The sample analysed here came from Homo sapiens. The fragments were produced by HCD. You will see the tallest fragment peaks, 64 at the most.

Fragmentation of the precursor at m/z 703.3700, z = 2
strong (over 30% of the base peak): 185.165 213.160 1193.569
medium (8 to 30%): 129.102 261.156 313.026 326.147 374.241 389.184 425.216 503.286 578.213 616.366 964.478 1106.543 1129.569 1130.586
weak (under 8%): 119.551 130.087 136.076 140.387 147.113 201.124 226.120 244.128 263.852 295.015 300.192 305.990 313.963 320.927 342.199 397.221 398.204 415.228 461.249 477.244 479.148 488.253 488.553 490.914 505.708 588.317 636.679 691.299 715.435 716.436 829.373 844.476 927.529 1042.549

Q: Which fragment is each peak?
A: 129.102 [y1-H2O] | 130.087 [y1-NH3] | 147.113 [y1] | 185.165 [a2] | 201.124 [internal IS] | 213.160 [b2] | 244.128 [y2-NH3] | 261.156 [y2] | 300.192 [b3] | 374.241 [y3] | 479.148 [internal SDM(ox)E] | 503.286 [y4] | 616.366 [y5] | 691.299 [b6] | 715.435 [y6] | 844.476 [y7] | 1042.549 [y9-CH4SO] | 1106.543 [y9] | 1129.569 [y10-CH4SO] | 1193.569 [y10]

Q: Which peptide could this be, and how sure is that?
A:
- VISDM(ox)EVIELNK (confidence 0.99)

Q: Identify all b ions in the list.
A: b2, b3 and b6.

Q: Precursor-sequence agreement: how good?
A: Calculated m/z: 703.3658; error: +6.0 ppm.

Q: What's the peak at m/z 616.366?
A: At m/z 616.366: y5, corresponding to the last 5 residues (IELNK), charge 1+.

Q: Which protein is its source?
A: Stathmin-4 (STMN4, Q9H169), residues 46 to 57.